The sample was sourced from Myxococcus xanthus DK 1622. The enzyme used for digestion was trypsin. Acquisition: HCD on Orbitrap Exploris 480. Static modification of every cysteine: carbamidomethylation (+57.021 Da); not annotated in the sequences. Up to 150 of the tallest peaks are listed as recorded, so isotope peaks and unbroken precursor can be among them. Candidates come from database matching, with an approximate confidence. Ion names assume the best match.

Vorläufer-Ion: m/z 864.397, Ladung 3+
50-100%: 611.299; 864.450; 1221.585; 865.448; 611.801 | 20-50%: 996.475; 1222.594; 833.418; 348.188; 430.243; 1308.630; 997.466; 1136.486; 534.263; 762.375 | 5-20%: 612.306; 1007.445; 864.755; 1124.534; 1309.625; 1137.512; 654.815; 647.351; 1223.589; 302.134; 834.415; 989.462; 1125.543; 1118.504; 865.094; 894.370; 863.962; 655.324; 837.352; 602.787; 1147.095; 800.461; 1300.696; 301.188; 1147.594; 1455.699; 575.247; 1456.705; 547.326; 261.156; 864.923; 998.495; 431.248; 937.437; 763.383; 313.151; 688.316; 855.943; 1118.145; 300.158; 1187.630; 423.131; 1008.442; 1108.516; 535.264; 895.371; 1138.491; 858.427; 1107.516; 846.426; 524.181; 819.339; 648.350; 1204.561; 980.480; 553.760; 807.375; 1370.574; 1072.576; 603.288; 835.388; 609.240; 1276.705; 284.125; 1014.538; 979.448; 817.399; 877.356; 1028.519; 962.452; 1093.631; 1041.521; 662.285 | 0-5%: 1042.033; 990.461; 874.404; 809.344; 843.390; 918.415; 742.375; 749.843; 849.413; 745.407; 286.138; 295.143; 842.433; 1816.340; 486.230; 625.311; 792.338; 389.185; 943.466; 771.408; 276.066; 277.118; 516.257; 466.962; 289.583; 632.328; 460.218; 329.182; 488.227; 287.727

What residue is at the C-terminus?
The residue is lysine (K).

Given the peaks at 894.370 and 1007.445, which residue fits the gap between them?
Subtraction gives 113.075, which matches the residue mass of leucine or isoleucine (L/I) (113.084).

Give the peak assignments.
261.156  y2
276.066  internal-CD
277.118  internal-EF
284.125  b3-H2O
286.138  internal-DLG
295.143  internal-SPQ-H2O
302.134  b3
313.151  internal-SPQ
348.188  y3
423.131  internal-FCD
460.218  internal-FSPQ
516.257  y4-H2O
524.181  internal-TFCD
534.263  y4
535.264  y4 iso1
553.760  y9-H2O++
575.247  internal-PQYAD
602.787  y10-NH3++
603.288  y10-NH3++ iso1
609.240  b5
611.299  y10++
611.801  y10++ iso1
612.306  y10++ iso2
647.351  y5
648.350  y5 iso1
654.815  y11++
762.375  y6
763.383  y6 iso1
809.344  a7
819.339  b7-H2O
833.418  y7
834.415  y7 iso1
837.352  b7
849.413  y14++
894.370  b8
895.371  b8 iso1
979.448  y8-NH3
996.475  y8
1007.445  b9
1008.442  b9 iso1
1107.516  y9-NH3
1108.516  y9-NH3 iso1
1118.504  b10-H2O
1124.534  y9
1125.543  y9 iso1
1136.486  b10
1204.561  y10-NH3
1221.585  y10
1222.594  y10 iso1
1223.589  y10 iso2
1308.630  y11
1309.625  y11 iso1
1370.574  b12
1455.699  y12
1456.705  y12 iso1

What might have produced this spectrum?
AETFCDLGLEFSPQYADLWSNK (confidence 0.99)